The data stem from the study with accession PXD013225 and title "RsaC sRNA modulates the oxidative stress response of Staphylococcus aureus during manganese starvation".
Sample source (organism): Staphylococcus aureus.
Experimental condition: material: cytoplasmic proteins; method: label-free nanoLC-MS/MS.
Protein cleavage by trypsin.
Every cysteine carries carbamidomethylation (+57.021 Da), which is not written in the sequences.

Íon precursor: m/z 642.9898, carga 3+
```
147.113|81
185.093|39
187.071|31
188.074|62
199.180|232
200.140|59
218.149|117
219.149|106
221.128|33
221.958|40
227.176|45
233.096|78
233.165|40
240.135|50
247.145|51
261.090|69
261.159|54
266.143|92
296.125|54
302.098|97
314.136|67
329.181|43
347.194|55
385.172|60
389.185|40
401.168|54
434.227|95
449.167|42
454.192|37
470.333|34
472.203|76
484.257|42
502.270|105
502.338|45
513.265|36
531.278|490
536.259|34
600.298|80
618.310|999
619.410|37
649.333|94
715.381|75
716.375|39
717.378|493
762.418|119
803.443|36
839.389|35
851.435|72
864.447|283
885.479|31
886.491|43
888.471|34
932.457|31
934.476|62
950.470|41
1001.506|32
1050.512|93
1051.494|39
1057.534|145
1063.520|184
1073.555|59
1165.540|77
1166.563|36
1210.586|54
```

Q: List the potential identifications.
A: MEKIFLN[+0.9840]GEFVSPSEAK
Confidence: near certain

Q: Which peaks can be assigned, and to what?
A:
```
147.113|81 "y1"
185.093|39 "int SP"
187.071|31 "int GE"
188.074|62 "?"
199.180|232 "?"
200.140|59 "y2-H2O"
218.149|117 "y2"
219.149|106 "int FV-CO"
221.128|33 "?"
221.958|40 "?"
227.176|45 "?"
233.096|78 "a2"
233.165|40 "int IF-CO"
240.135|50 "?"
247.145|51 "int FV"
261.090|69 "b2"
261.159|54 "int IF"
266.143|92 "y5^2"
296.125|54 "int PSE-H2O"
302.098|97 "int N[+0.9840]GE"
314.136|67 "int PSE"
329.181|43 "y3-H2O"
347.194|55 "y3"
385.172|60 "int PSEA"
389.185|40 "b3"
401.168|54 "int SPSE"
434.227|95 "y4"
449.167|42 "int N[+0.9840]GEF"
454.192|37 "?"
470.333|34 "?"
472.203|76 "?"
484.257|42 "b4-H2O"
502.270|105 "b4"
502.338|45 "int KIFL"
513.265|36 "y5-H2O"
531.278|490 "y5"
536.259|34 "?"
600.298|80 "y6-H2O"
618.310|999 "y6"
619.410|37 "?"
649.333|94 "b5"
715.381|75 "?"
716.375|39 "?"
717.378|493 "y7"
762.418|119 "b6"
803.443|36 "?"
839.389|35 "?"
851.435|72 "?"
864.447|283 "y8"
885.479|31 "?"
886.491|43 "?"
888.471|34 "?"
932.457|31 "?"
934.476|62 "b8"
950.470|41 "?"
1001.506|32 "?"
1050.512|93 "y10"
1051.494|39 "?"
1057.534|145 "?"
1063.520|184 "b9"
1073.555|59 "?"
1165.540|77 "y11"
1166.563|36 "?"
1210.586|54 "b10"
```

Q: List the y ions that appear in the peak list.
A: y1, y2, y3, y4, y5, y6, y7, y8, y10 and y11.

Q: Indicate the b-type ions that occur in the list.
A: b2, b3, b4, b5, b6, b8, b9 and b10.

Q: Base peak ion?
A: The signal at m/z 618.310 is annotated y6: the last 6 residues (SPSEAK), charge 1+.